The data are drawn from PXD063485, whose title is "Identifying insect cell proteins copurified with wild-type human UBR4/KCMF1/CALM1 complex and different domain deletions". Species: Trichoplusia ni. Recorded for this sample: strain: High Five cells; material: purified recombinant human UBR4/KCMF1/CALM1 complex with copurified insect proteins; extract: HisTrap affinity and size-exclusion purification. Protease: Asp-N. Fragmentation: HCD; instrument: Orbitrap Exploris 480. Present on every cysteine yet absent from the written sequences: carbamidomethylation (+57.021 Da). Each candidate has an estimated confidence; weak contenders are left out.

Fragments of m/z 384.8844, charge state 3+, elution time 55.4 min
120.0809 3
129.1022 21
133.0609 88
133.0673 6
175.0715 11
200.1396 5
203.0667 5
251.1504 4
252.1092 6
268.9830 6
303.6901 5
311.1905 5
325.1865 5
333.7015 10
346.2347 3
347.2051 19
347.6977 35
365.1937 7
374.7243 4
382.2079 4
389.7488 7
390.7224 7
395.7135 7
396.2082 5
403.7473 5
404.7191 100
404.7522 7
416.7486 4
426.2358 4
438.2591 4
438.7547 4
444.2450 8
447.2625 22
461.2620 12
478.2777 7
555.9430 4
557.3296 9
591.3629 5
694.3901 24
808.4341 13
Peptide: DSKLIHNLVN
ID confidence: 99%
Mass error: +1.3 ppm
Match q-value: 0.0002
Neutral mass: 1151.631 Da
Assignments:
120.0809 3 unassigned
129.1022 21 unassigned
133.0609 88 y1
133.0673 6 unassigned
175.0715 11 a2
200.1396 5 unassigned
203.0667 5 b2
251.1504 4 internal-IH
252.1092 6 internal-HN
268.9830 6 unassigned
303.6901 5 unassigned
311.1905 5 unassigned
325.1865 5 unassigned
333.7015 10 unassigned
346.2347 3 unassigned
347.2051 19 unassigned
347.6977 35 b6^2
365.1937 7 internal-IHN
374.7243 4 unassigned
382.2079 4 unassigned
389.7488 7 unassigned
390.7224 7 unassigned
395.7135 7 b7-18^2
396.2082 5 b7-17^2
403.7473 5 unassigned
404.7191 100 b7^2
404.7522 7 unassigned
416.7486 4 unassigned
426.2358 4 b4-18
438.2591 4 unassigned
438.7547 4 unassigned
444.2450 8 b4
447.2625 22 unassigned
461.2620 12 b8^2
478.2777 7 internal-LIHN
555.9430 4 unassigned
557.3296 9 b5
591.3629 5 unassigned
694.3901 24 b6
808.4341 13 b7